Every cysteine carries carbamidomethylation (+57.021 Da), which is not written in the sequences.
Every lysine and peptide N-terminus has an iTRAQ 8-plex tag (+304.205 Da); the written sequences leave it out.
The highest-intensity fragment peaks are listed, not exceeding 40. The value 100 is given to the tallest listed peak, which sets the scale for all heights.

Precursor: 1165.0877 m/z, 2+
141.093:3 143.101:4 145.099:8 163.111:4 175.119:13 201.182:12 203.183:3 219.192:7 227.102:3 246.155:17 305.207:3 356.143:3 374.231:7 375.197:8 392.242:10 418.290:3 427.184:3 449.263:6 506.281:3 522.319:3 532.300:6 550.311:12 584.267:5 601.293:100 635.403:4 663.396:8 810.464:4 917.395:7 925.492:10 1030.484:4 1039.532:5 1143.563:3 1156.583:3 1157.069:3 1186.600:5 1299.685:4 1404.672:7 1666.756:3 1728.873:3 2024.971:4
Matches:
#1 SGTIFDNFLISNDPEEAR: confident
PTMs: only the fixed ones
Chemical formula: C95[13C]7H157N26[15N]O35
Calculated monoisotopic mass: 2328.1541 Da
Precursor mass error: +2.9 ppm
Share of listed intensity explained: 79%
Cleavages seen: 14 of 17
Measured neutral mass: 2328.161 Da
Fragment ions: 175.12 y1, 227.10 PE internal, 246.16 y2, 356.14 PEE internal, 375.20 y3, 392.24 b1, 427.18 PEEA internal, 449.26 b2, 522.32 a3, 532.30 b3-H2O, 550.31 b3, 584.27 y5-NH3, 601.29 y5, 635.40 a4, 663.40 b4, 810.46 b5, 917.40 y8, 925.49 b6, 1030.48 y9, 1039.53 b7, 1143.56 y10, 1186.60 b8, 1299.69 b9, 1404.67 y12, 1666.76 y14, 1728.87 b13

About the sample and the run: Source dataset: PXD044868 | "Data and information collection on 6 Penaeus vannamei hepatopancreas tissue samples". The origin of the sample is Penaeus vannamei. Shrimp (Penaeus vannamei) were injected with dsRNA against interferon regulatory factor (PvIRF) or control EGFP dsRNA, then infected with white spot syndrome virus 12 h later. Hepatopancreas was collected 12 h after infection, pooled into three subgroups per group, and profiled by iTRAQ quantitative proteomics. Experimental condition: material: hepatopancreas; treatment: white spot syndrome virus infection; time: 12 h post infection. Enzymatic digestion was performed using trypsin. Which instrument? Q Exactive HF.